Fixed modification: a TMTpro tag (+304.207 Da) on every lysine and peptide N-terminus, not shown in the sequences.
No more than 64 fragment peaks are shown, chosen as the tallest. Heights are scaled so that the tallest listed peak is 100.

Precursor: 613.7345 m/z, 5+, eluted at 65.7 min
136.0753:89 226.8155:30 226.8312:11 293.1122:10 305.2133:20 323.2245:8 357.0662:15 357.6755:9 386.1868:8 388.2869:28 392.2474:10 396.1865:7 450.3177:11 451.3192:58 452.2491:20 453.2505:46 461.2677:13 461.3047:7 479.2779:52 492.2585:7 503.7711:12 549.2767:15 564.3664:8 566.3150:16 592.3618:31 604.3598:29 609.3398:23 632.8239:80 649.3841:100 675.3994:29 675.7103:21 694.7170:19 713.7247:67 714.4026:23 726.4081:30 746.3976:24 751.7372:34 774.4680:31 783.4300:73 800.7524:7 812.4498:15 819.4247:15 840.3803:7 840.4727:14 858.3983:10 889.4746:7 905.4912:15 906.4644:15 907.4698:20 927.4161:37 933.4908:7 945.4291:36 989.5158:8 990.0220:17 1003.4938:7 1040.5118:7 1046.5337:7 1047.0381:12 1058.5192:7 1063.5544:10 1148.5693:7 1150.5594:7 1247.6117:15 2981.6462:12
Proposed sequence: SSLGYNGGSLQKPFDSIRPNYR 0.99
Mods: only the fixed ones
Error: -0.8 ppm
Matched intensity: 47%
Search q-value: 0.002
Taxon: Bdellovibrio bacteriovorus
Residues whose order the peaks leave open: S9-Q11, P13-D15, S16-R18, P19-R22
Marked peaks:
549.2767	y4
905.4912	y7
453.2505	y7(2+)
632.8239	y10(2+)
566.3150	y11(3+)
675.7103	y14(3+)
694.7170	y15(3+)
713.7247	y16(3+)
751.7372	y17(3+)
392.2474	b1
479.2779	b2
592.3618	b3
649.3841	b4
812.4498	b5
1003.4938	y8-NH3
1150.5594	y9-NH3
1247.6117	y10-NH3
461.2677	b2-H2O
564.3664	a3
136.0753	imm Y
305.2133	whole tag

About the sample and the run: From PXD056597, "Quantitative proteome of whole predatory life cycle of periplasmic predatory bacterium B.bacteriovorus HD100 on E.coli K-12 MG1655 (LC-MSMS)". In terms of species, the sample is from Bdellovibrio bacteriovorus HD100. The protease used was trypsin. The spectra were recorded on Orbitrap Fusion Lumos.